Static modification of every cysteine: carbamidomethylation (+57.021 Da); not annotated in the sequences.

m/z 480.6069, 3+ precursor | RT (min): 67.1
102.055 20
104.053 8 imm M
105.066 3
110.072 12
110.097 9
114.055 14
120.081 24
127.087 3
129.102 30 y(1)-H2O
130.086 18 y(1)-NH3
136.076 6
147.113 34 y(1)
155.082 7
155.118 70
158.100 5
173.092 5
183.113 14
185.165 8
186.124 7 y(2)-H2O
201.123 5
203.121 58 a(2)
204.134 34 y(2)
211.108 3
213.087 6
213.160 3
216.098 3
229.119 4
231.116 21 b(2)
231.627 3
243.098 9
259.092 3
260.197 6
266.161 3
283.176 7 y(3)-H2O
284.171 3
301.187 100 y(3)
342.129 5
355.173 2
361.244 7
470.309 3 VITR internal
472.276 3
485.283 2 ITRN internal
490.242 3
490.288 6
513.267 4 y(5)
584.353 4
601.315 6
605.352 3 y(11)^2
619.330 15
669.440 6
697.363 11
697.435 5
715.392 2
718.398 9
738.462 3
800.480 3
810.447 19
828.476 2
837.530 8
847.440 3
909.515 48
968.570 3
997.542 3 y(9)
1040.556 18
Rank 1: VMVITRNLPDPGK
Match confidence: 99%
Modified residues: none
Elemental formula: C63H110N18O18S
Monoisotopic mass: 1438.7966 Da
Matched intensity: 43%
Source protein: Sister chromatid cohesion protein PDS5 homolog B (Pds5b, Q4VA53)
Protein positions: 529-541
Taxon: Mus musculus
Measured neutral mass: 1438.799 Da
Order not shown by the fragments: V1-M2, V3-I4, T5-L8, P9-D10

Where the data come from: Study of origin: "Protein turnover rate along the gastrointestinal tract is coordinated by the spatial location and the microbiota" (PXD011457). The analysed material came from Mus musculus. Recorded for this sample: fraction: SAX fraction pH 11. Enzymatic digestion was performed using trypsin. For these spectra the fragmentation method was HCD.